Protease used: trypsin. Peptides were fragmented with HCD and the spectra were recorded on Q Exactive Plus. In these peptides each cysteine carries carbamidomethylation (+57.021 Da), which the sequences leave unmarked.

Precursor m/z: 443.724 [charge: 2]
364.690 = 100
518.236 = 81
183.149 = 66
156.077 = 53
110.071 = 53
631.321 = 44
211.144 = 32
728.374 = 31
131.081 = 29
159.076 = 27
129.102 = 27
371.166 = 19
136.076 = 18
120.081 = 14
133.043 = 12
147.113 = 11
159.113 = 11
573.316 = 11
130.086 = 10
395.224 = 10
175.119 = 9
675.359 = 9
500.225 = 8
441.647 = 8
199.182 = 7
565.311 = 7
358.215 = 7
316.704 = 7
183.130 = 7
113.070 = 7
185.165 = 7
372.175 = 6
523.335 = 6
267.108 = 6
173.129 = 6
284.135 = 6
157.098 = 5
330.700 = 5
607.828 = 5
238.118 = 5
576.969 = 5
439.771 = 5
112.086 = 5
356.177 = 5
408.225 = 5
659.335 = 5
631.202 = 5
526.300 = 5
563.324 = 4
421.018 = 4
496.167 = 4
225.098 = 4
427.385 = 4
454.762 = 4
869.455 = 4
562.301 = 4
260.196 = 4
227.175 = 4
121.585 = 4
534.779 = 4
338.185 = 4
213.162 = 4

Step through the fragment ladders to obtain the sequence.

The precursor, m/z 443.724 with charge state 2+, has neutral mass 885.433 Da.

From a start of water plus a proton (19.018), the y ions read from the C-terminal end:
y1 156.077: +137.059 = H
y2 284.135: +128.058 = Q
y3 371.166: +87.031 = S
y4 518.236: +147.070 = F
y5 631.321: +113.085 = L/I
y6 728.374: +97.053 = P
From the last y ion to the whole peptide (MH+): 158.07 = maybe A + S, or G + T; order not shown

Partial sequence: {158.07}PLFSQH. L is written for L/I.

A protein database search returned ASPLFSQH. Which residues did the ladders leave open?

- AS: calculated 158.069, observed 158.07
Total: 885.434 Da calculated, 885.433 Da from the precursor.

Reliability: 0.99
Matched peaks:
m/z 156.077: y(1)
m/z 284.135: y(2)
m/z 371.166: y(3)
m/z 518.236: y(4)
m/z 631.321: y(5)
m/z 728.374: y(6)
m/z 364.690: y(6)(2+)
m/z 159.076: b(2)
m/z 267.108: y(2)-NH3
m/z 500.225: y(4)-H2O
m/z 356.177: y(6)-NH3(2+)
m/z 238.118: b(3)-H2O
m/z 131.081: a(2)
m/z 183.149: int(PL-CO)
m/z 211.144: int(PL)
m/z 358.215: int(PLF)
m/z 110.071: imm. H
m/z 120.081: imm. F